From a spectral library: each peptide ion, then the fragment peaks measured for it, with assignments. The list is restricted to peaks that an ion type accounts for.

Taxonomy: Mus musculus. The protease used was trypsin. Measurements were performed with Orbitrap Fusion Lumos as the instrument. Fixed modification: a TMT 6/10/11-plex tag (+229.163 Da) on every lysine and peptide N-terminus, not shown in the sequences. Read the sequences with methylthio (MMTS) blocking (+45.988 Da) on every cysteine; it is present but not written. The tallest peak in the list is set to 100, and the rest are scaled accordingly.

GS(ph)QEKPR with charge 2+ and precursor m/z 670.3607
970.570 1 (b(5)-H3PO4)
886.529 2 (y(5))
661.357 1 (precursor-H2O(2+))
629.429 2 (y(3))
621.371 100 (precursor-H3PO4(2+))
356.213 1 (b(2)-H3PO4)
272.172 3 (y(2))
230.170 2 (cleaved tag)
Estimated probability: 99%

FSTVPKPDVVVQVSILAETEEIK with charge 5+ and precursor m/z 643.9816
1048.572 13 (y(7))
971.574 13 (b(14)(2+))
962.570 22 (b(14)-H2O(2+))
928.057 10 (b(13)(2+))
878.524 24 (b(12)(2+))
848.494 14 (y(5))
814.495 38 (b(11)(2+))
764.961 71 (b(10)(2+))
747.444 14 (y(4))
715.427 63 (b(9)(2+))
665.892 63 (b(8)(2+))
664.387 21 (b(4))
618.403 34 (y(3))
565.318 16 (b(3))
559.853 53 (b(6)(2+))
489.360 46 (y(2))
376.276 100 (y(1))
230.170 61 (cleaved tag)
120.081 38 (imm F)
102.055 13 (imm E)
Estimated probability: 99%